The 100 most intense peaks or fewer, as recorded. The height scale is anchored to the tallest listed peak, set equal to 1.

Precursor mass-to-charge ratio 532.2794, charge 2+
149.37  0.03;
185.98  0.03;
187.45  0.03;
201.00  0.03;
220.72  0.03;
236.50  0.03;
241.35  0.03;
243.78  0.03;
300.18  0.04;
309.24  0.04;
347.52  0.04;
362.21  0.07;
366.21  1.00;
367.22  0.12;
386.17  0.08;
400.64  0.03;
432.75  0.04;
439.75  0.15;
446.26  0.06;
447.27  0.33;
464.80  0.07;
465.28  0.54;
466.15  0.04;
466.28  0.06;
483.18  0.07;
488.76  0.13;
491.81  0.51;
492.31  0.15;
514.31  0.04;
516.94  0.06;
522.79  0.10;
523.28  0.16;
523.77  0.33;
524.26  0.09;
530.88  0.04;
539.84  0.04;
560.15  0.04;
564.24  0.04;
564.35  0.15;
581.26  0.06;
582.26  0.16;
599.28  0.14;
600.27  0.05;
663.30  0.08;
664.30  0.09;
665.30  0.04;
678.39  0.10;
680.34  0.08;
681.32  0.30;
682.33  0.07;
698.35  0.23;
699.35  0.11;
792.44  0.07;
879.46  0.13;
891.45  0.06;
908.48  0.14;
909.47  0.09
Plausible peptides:
* SPSNNVVPIH, 99%
Formula: C46H74N14O15
Mass error: -1.5 ppm
Backbone bonds with an ion: 8 of 9
Source protein: Ras-related protein Rab-11A (RAB11A, P62491)
Observed mass: 1062.544 Da
Order not fixed by the main ion series: P8-I9
Assigned peaks: 366.21 is y3; 367.22 is y3+i; 386.17 is b4; 447.27 is y4-H2O; 465.28 is y4; 466.28 is y4+i; 483.18 is b5-NH3; 488.76 is y9^2; 523.28 is precursor-H2O^2; 523.77 is precursor-NH3^2; 524.26 is precursor-NH3^2+i; 564.35 is y5; 582.26 is b6-NH3; 599.28 is b6; 678.39 is y6; 680.34 is b7-H2O; 681.32 is b7-NH3; 698.35 is b7; 699.35 is b7+i; 792.44 is y7; 879.46 is y8; 891.45 is b9-NH3; 908.48 is b9

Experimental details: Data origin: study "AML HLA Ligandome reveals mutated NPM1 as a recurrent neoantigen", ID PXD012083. Material from Homo sapiens was analysed. Conditions of this sample: material: peripheral blood mononuclear cells; clinical group: acute myeloid leukemia; extract: HLA-bound peptides (immunoprecipitation). No protease step here; the peptides were measured undigested. Fragmentation: CID.